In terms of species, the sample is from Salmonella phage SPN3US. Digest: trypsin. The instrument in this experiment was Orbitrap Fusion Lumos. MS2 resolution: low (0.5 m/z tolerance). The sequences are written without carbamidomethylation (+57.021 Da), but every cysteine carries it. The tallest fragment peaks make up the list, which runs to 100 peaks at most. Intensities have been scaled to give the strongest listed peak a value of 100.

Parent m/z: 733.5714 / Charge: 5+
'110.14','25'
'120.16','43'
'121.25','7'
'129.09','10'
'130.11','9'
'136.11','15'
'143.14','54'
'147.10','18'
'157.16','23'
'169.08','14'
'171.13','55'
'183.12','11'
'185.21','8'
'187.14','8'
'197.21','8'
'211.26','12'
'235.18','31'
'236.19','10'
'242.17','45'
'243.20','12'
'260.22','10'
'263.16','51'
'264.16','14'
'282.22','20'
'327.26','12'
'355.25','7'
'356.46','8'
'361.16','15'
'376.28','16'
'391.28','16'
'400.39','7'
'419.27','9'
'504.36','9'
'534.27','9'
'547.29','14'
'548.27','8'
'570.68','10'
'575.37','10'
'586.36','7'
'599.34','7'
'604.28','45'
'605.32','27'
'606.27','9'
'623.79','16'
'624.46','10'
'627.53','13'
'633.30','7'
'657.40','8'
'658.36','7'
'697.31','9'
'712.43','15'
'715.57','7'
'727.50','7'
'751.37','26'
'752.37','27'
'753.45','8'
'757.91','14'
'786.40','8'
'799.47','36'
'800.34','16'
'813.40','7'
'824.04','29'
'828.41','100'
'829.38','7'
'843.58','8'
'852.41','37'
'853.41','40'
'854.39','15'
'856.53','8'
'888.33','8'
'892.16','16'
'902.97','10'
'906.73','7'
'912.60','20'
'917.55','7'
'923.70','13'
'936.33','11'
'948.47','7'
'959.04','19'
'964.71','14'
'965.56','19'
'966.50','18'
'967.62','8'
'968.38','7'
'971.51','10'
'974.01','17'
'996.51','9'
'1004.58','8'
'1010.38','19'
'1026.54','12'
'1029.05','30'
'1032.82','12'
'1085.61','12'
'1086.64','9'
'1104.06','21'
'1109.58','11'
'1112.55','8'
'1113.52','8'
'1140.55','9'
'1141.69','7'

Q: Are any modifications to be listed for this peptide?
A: No, nothing to report.

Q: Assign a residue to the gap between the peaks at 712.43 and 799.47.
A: The separation is 87.04, consistent with serine (S) at residue mass 87.03.

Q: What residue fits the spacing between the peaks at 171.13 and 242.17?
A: The observed gap, 71.04, agrees with the residue mass of alanine (A), 71.04.

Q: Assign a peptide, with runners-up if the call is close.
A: VAAIPALHDVSEFIHFACTSEDINNLSHALMLK, probability 99%

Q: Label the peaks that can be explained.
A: 147.10 y1; 260.22 y2; 391.28 y3; 504.36 y4; 575.37 y5; 712.43 y6; 799.47 y7; 400.39 y7^2; 912.60 y8; 1026.54 y9; 1140.55 y10; 627.53 y11^2; 843.58 y15^2; 923.70 y16^2; 959.04 y17^2; 1032.82 y18^2; 964.71 y25^3; 1010.38 y26^3; 1104.06 y29^3; 171.13 b2; 242.17 b3; 355.25 b4; 888.33 b9; 129.09 y1-H2O; 143.14 a2; 110.14 imm H; 120.16 imm F; 800.34 y7+i; 1141.69 y10+i

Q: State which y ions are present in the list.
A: y1, y2, y3, y4, y5, y6, y7, y8, y9, y10, y11, y15, y16, y17, y18, y25, y26 and y29.

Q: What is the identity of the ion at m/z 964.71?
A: m/z 964.71 is assigned as y25^3, that is, the last 25 residues (DVSEFIHFACTSEDINNLSHALMLK), charge 3+.

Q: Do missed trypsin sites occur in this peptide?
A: Zero missed sites.